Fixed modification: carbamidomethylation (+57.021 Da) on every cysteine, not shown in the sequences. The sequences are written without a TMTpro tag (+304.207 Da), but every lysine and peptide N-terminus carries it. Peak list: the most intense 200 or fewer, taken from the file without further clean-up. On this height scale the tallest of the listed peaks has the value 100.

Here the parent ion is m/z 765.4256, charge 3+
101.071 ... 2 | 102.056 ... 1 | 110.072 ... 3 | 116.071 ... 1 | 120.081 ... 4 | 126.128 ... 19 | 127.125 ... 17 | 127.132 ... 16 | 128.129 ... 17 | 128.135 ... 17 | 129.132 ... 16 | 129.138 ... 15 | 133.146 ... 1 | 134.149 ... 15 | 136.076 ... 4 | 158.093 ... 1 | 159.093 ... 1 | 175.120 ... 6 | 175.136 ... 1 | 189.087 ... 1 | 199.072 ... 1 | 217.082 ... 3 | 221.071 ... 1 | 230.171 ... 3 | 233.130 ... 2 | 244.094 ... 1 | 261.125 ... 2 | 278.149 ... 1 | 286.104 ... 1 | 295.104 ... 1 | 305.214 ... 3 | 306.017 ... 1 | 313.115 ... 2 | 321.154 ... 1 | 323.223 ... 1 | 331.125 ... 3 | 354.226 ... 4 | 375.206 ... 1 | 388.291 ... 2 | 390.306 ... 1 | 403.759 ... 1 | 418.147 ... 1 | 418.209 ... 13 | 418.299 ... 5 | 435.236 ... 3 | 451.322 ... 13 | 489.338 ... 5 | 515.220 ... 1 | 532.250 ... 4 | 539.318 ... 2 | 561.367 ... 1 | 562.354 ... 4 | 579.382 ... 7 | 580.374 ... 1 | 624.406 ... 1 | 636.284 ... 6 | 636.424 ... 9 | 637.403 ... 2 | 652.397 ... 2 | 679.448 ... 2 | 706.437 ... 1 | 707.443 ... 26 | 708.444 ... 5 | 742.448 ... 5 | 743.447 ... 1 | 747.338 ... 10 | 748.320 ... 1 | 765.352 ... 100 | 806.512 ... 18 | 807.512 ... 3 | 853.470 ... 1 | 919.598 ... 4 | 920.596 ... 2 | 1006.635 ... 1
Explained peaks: 451.322 = y1, 579.382 = y2, 742.448 = y3, 418.299 = b1, 489.338 = b2, 707.443 = b4, 806.512 = b5, 919.598 = b6, 1006.635 = b7, 561.367 = y2-H2O, 562.354 = y2-NH3, 853.470 = y4-NH3, 390.306 = a1, 679.448 = a4, 189.087 = int SE-CO, 199.072 = int SE-H2O, 217.082 = int SE, 244.094 = int DQ, 313.115 = int SDQ-H2O, 331.125 = int SDQ, 101.071 = imm(Q), 102.056 = imm(E), 120.081 = imm(F), 136.076 = imm(Y), 305.214 = tag ion, 126.128 = tag reporter, 127.125 = tag reporter, 127.132 = tag reporter, 128.129 = tag reporter, 128.135 = tag reporter, 129.132 = tag reporter, 129.138 = tag reporter, 133.146 = tag reporter, 134.149 = tag reporter, 708.444 = b4 isotope, 743.447 = y3 isotope, 807.512 = b5 isotope, 920.596 = b6 isotope
Candidates: {"LAFAVLSSESDQYQK": "almost certain"}
Modifications: only the fixed ones; Cleavages seen: 9 of 14; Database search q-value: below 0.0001; Taxon: Mus musculus

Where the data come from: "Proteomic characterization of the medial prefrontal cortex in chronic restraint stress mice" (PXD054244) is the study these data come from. Taxon: Mus musculus. Conditions of this sample: material: medial prefrontal cortex. The protein sample was treated with trypsin for digestion. Recorded on Orbitrap Fusion Lumos.